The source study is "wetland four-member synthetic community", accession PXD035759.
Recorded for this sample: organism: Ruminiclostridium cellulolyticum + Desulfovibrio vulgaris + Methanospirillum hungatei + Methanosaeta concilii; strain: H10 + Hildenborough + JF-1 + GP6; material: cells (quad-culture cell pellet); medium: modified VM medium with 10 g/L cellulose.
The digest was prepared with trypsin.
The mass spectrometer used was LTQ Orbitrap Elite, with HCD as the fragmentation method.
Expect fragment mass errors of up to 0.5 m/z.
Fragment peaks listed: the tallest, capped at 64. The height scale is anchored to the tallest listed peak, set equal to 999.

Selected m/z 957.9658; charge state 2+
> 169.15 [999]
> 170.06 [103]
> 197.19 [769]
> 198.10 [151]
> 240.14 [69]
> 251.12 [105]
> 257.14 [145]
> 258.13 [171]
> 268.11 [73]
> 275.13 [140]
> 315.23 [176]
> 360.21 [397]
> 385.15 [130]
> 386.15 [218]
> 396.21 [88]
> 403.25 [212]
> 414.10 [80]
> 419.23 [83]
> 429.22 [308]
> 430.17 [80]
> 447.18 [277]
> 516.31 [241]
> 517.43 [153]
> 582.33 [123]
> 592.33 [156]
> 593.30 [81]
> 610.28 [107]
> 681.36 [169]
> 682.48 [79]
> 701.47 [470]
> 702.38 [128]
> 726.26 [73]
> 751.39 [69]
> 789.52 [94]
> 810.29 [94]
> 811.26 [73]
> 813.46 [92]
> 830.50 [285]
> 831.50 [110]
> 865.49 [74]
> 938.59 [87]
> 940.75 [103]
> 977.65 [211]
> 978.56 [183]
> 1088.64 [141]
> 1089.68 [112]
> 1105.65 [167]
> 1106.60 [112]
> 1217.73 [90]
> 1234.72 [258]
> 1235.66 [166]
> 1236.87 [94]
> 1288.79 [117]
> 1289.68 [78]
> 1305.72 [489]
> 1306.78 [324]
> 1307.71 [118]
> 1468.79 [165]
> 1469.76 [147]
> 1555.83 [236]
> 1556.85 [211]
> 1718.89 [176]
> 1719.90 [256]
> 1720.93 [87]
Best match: PVYSYAEQFEGQLQQK
Confidence: very high
Mods: none; Calculated monoisotopic mass: 1913.9159 Da; Error: +0.6 ppm; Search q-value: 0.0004; From protein: Putative phage major capsid protein (Ccel_3044, B8I904); Observed mass: 1913.917 Da; Residues whose order the peaks leave open: P1-V2, G11-Q12, Q15-K16
Identified fragments: 169.15 -> a2, 197.19 -> b2, 257.14 -> y2-18, 258.13 -> y2-17, 275.13 -> y2, 360.21 -> b3, 403.25 -> y3, 419.23 -> a4, 429.22 -> b4-18, 430.17 -> b4-18 13C, 447.18 -> b4, 516.31 -> y4, 582.33 -> a5, 592.33 -> b5-18, 593.30 -> b5-18 13C, 610.28 -> b5, 681.36 -> b6, 682.48 -> b6 13C, 701.47 -> y6, 702.38 -> y6 13C, 810.29 -> b7, 813.46 -> y7-17, 830.50 -> y7, 831.50 -> y7 13C, 938.59 -> b8, 977.65 -> y8, 1088.64 -> y9-17, 1089.68 -> y9-17 13C, 1105.65 -> y9, 1106.60 -> y9 13C, 1217.73 -> y10-17, 1234.72 -> y10, 1235.66 -> y10 13C, 1305.72 -> y11, 1306.78 -> y11 13C, 1468.79 -> y12, 1469.76 -> y12 13C, 1555.83 -> y13, 1556.85 -> y13 13C, 1718.89 -> y14